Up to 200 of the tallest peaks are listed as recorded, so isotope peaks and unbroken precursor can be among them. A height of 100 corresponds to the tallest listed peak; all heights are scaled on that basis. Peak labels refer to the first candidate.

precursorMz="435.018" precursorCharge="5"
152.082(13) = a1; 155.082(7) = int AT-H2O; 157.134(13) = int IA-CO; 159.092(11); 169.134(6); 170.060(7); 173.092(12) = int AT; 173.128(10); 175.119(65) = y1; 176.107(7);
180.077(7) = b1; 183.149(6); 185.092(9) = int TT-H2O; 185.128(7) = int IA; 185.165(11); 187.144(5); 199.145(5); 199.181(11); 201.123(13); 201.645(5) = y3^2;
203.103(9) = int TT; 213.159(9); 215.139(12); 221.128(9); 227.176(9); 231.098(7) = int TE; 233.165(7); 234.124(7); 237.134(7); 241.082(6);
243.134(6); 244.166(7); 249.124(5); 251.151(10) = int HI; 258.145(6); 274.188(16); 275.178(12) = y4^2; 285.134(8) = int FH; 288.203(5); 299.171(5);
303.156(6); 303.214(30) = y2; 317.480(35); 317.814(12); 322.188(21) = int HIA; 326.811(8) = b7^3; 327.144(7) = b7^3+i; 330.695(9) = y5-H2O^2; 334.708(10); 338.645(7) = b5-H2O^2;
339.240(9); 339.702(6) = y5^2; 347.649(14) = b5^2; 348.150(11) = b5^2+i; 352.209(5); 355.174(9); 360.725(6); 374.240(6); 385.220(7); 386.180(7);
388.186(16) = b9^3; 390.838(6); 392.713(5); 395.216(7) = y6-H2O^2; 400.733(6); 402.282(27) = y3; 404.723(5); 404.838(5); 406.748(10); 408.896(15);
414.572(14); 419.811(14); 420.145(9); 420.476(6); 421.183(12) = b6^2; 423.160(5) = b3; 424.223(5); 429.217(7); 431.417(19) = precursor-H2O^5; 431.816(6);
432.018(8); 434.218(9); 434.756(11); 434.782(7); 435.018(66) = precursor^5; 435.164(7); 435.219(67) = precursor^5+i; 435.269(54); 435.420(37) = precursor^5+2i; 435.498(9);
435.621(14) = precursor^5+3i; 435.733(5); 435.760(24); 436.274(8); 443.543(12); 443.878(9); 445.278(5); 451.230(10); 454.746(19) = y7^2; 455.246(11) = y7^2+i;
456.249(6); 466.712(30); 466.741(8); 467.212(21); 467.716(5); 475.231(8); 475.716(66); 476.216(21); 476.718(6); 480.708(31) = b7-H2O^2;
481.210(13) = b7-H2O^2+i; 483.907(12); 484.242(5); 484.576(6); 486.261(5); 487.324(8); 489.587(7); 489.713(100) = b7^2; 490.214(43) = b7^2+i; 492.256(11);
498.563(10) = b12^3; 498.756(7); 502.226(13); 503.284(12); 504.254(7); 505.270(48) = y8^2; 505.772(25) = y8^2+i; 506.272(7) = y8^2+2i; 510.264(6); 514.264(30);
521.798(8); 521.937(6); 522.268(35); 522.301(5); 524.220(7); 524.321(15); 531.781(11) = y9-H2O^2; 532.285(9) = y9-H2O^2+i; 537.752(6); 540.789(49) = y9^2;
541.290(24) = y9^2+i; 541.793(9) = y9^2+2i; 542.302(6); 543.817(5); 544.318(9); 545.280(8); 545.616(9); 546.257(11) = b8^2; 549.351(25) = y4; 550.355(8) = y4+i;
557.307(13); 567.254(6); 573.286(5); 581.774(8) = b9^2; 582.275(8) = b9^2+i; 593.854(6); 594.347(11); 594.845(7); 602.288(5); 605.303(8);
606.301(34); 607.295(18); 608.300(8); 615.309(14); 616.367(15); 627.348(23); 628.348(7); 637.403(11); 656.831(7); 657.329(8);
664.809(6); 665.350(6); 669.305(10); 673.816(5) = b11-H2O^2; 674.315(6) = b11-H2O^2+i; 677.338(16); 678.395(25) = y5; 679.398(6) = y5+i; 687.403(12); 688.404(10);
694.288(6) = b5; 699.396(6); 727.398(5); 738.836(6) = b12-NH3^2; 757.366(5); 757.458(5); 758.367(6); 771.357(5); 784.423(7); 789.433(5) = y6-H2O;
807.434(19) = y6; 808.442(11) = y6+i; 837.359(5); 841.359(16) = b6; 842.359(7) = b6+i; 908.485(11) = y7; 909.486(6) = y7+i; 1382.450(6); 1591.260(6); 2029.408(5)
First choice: (ac)-HQDRDFHIATTEEFVKR
Conf.: 85%
Molecular formula: C95H143N29O30 | Monoisotopic mass: 2170.0556 Da | Explained intensity: 46% | Backbone bonds with an ion: 14 of 16 | Observed mass: 2170.054 Da

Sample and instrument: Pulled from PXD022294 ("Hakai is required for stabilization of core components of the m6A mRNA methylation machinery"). The sample comes from Drosophila melanogaster. The sample: strain: S2R+; material: cells; genotype: control knockdown (lacZ dsRNA). Digestion: trypsin. MS2 spectra: HCD, acquired on Q Exactive Plus.